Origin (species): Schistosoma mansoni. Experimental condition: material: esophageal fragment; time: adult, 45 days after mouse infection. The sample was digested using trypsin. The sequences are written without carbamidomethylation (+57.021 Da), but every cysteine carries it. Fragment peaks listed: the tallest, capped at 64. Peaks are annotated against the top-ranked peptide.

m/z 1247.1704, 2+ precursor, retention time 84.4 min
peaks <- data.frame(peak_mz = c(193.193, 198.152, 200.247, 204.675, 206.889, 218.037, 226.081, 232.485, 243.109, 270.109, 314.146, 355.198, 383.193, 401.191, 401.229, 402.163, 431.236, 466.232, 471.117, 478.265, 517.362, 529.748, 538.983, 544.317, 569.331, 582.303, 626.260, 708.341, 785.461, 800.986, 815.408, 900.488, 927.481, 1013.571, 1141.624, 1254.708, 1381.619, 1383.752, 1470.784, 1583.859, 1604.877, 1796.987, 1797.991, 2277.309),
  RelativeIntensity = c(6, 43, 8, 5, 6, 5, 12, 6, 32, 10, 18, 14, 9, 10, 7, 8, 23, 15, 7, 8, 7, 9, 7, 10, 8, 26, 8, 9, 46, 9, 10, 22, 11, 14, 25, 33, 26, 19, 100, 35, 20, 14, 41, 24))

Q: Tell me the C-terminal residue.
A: R, arginine.

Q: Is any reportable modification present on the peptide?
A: No reportable modification.

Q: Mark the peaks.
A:
226.081	b2-NH3
243.109	b2
270.109	internal-PDG
314.146	b3
383.193	internal-PDGL
431.236	y4
544.317	y5
785.461	y7
900.488	y8
1013.571	y9
1141.624	y10
1254.708	y11
1383.752	y12
1470.784	y13
1583.859	y14
1797.991	y16

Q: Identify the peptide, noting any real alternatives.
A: NQAPDGLTLLSELQLDQLLGQAR - almost certain, 99%